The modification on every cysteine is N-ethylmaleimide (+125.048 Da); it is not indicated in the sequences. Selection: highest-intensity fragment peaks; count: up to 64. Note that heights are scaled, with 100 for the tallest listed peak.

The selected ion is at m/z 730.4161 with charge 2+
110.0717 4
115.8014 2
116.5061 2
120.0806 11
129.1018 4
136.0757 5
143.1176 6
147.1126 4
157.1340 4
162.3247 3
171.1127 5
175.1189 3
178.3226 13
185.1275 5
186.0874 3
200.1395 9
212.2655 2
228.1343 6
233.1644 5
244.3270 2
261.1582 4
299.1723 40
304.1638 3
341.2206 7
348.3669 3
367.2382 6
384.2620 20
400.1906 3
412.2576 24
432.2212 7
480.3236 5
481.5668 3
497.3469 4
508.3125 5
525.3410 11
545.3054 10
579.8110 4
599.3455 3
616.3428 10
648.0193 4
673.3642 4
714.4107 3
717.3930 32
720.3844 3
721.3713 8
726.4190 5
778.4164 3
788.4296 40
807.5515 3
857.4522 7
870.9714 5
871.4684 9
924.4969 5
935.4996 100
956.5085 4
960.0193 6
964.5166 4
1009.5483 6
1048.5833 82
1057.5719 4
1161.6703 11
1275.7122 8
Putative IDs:
  LANILFATALQER, probability 99%
Mods: none; Precursor mass error: -1.2 ppm; Bonds covered: 11 of 12; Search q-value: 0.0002; Observed mass: 1458.818 Da; Stretches of unproven order: L1-A2
Annotated peaks:
m/z 120.0806: Imm-F
m/z 157.1340: a2
m/z 175.1189: y1
m/z 185.1275: b2
m/z 186.0874: internal AN
m/z 200.1395: internal NI-CO
m/z 228.1343: internal NI
m/z 299.1723: b3
m/z 304.1638: y2
m/z 341.2206: internal NIL
m/z 384.2620: a4
m/z 412.2576: b4
m/z 432.2212: y3
m/z 497.3469: a5
m/z 508.3125: b5-NH3
m/z 525.3410: b5
m/z 545.3054: y4
m/z 616.3428: y5
m/z 717.3930: y6
m/z 726.4190: b7-NH3
m/z 788.4296: y7
m/z 935.4996: y8
m/z 1048.5833: y9
m/z 1161.6703: y10
m/z 1275.7122: y11

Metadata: Species in the dataset: Yarrowia lipolytica and Rhodotorula toruloides. Sample conditions: strain: IFO0880; material: cells; method: label-free data-dependent acquisition, Orbitrap Fusion Lumos. For digestion, trypsin was used. The data were collected using HCD fragmentation.